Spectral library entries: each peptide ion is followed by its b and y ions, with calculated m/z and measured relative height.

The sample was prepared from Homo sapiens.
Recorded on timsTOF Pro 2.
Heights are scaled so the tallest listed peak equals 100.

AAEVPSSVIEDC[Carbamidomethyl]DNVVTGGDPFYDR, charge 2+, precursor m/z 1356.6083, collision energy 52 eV
'290.146' '67' (y2)
'371.193' '52' (b4)
'642.309' '59' (b7)
'697.330' '100' (y5)
'741.378' '52' (b8)
'854.462' '7' (b9)
'926.400' '36' (y8)
'983.504' '43' (b10)
'1027.448' '72' (y9)
'1098.531' '61' (b11)
'1126.516' '33' (y10)
'1258.562' '33' (b12)
'1454.655' '11' (y13)
'1586.700' '8' (b15)

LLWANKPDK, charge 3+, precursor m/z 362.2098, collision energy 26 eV
'301.169' '63' (y5^2+)
'336.687' '50' (y6^2+)
'359.193' '41' (y3)
'413.255' '41' (b3)
'429.727' '39' (y7^2+)
'486.269' '47' (y8^2+)
'487.287' '15' (y4)
'601.330' '44' (y5)
'672.367' '100' (y6)
'858.447' '23' (y7)

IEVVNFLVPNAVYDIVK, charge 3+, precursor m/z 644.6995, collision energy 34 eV
'474.292' '42' (y4)
'509.782' '100' (y9^2+)
'555.314' '19' (b5)
'637.356' '31' (y5)
'702.382' '32' (b6)
'736.424' '38' (y6)
'807.461' '26' (y7)
'815.466' '29' (b7)
'914.535' '12' (b8)
'921.504' '27' (y8)
'1018.557' '20' (y9)
'1117.625' '9' (y10)
'1196.667' '4' (b11)
'1230.709' '4' (y11)

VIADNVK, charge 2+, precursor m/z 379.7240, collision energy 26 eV
'360.224' '16' (y3)
'475.251' '25' (y4)
'513.267' '14' (b5)
'546.288' '100' (y5)
'659.372' '60' (y6)

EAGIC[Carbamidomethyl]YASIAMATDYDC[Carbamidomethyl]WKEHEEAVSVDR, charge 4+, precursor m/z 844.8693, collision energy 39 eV
'258.108' '46' (b3)
'290.146' '23' (y2)
'371.193' '24' (b4)
'389.214' '17' (y3)
'476.246' '13' (y4)
'521.252' '34' (y9^2+)
'531.223' '19' (b5)
'575.315' '45' (y5)
'646.352' '13' (y6)
'694.286' '14' (b6)
'765.324' '22' (b7)
'775.394' '18' (y7)
'822.875' '31' (y13^2+)
'852.356' '16' (b8)
'880.389' '23' (y14^2+)
'904.437' '48' (y8)
'961.921' '22' (y15^2+)
'965.440' '19' (b9)
'1019.434' '26' (y16^2+)
'1036.477' '15' (b10)
'1041.496' '27' (y9)
'1069.958' '22' (y17^2+)
'1105.476' '59' (y18^2+)
'1167.517' '17' (b11)
'1170.539' '15' (y10)
'1170.997' '34' (y19^2+)
'1206.515' '100' (y20^2+)
'1263.057' '26' (y21^2+)
'1298.634' '28' (y11)
'1306.573' '40' (y22^2+)
'1342.092' '24' (y23^2+)
'1423.623' '19' (y24^2+)

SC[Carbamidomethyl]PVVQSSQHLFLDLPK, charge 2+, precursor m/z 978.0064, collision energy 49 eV
'244.166' '32' (y2)
'248.070' '46' (b2)
'345.123' '28' (b3)
'357.250' '37' (y3)
'444.191' '100' (b4)
'472.277' '20' (y4)
'543.260' '56' (b5)
'585.361' '17' (y5)
'671.318' '14' (b6)
'732.429' '41' (y6)
'758.350' '18' (b7)
'845.382' '21' (b8)
'845.513' '39' (y7)
'973.441' '51' (b9)
'982.572' '58' (y8)
'1110.500' '38' (b10)
'1110.631' '18' (y9)
'1197.663' '16' (y10)
'1223.584' '18' (b11)
'1284.695' '4' (y11)
'1370.652' '13' (b12)
'1412.753' '30' (y12)
'1483.736' '9' (b13)
'1511.822' '12' (y13)
'1598.763' '27' (b14)

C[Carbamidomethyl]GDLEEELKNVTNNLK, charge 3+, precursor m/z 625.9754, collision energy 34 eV
'260.197' '25' (y2)
'333.086' '100' (b3)
'344.703' '26' (y6^2+)
'374.240' '23' (y3)
'446.170' '28' (b4)
'465.772' '25' (y8^2+)
'488.283' '23' (y4)
'522.314' '30' (y9^2+)
'537.742' '40' (b9^2+)
'575.213' '15' (b5)
'586.835' '50' (y10^2+)
'589.330' '39' (y5)
'594.764' '28' (b10^2+)
'651.357' '37' (y11^2+)
'688.399' '36' (y6)
'704.256' '22' (b6)
'715.878' '48' (y12^2+)
'772.420' '34' (y13^2+)
'802.442' '57' (y7)
'829.933' '52' (y14^2+)
'833.298' '23' (b7)
'858.444' '46' (y15^2+)
'930.537' '22' (y8)
'946.382' '30' (b8)
'1043.621' '16' (y9)
'1074.477' '16' (b9)
'1172.663' '3' (y10)
'1301.706' '7' (y11)

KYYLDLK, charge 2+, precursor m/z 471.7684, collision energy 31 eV
'260.197' '57' (y2)
'292.166' '75' (b2)
'375.224' '37' (y3)
'455.229' '53' (b3)
'488.308' '100' (y4)
'568.313' '35' (b4)
'651.371' '61' (y5)
'683.340' '43' (b5)
'796.424' '41' (b6)
'814.435' '90' (y6)

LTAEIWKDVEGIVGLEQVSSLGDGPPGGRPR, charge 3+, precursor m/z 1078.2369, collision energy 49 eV
'397.225' '99' (y8^2+)
'415.219' '13' (b4)
'483.249' '26' (y10^2+)
'740.387' '44' (y15^2+)
'793.443' '33' (y8)
'842.477' '59' (b7)
'908.470' '14' (y9)
'1024.548' '54' (y21^2+)
'1056.572' '13' (b9)
'1078.068' '43' (b20^2+)
'1078.575' '100' (y11)
'1196.117' '63' (y24^2+)
'1242.636' '37' (b11)
'1260.164' '25' (y25^2+)
'1353.204' '38' (y26^2+)
'1409.746' '45' (y27^2+)

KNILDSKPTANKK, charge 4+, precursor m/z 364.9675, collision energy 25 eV
'243.145' '100' (b2)
'329.698' '41' (y6^2+)
'356.229' '77' (b3)
'389.251' '51' (y3)
'393.745' '52' (y7^2+)
'437.261' '41' (y8^2+)
'460.288' '11' (y4)
'469.313' '52' (b4)
'494.775' '17' (y9^2+)
'551.317' '47' (y10^2+)
'561.336' '13' (y5)
'584.340' '34' (b5)
'658.388' '81' (y6)
'671.372' '44' (b6)
'786.483' '24' (y7)
'799.467' '28' (b7)
'873.515' '18' (y8)

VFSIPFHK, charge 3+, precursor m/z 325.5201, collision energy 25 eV
'264.650' '60' (y4^2+)
'284.172' '74' (y2)
'334.176' '78' (b3)
'431.240' '31' (y3)
'528.293' '100' (y4)
'544.313' '4' (b5)
'641.377' '41' (y5)
'728.409' '14' (y6)

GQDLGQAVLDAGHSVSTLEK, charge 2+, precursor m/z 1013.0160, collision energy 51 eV
'389.239' '100' (y3)
'414.198' '99' (b4)
'599.278' '59' (b6)
'676.388' '64' (y6)
'997.495' '49' (b10)
'1028.537' '40' (y10)
'1256.648' '32' (y12)

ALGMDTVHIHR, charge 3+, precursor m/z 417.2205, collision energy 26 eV
'281.664' '5' (y4^2+)
'381.722' '31' (y6^2+)
'425.262' '26' (y3)
'504.756' '76' (y8^2+)
'533.267' '100' (y9^2+)
'562.321' '44' (y4)
'589.809' '67' (y10^2+)
'661.389' '36' (y5)
'762.437' '34' (y6)
'877.464' '32' (y7)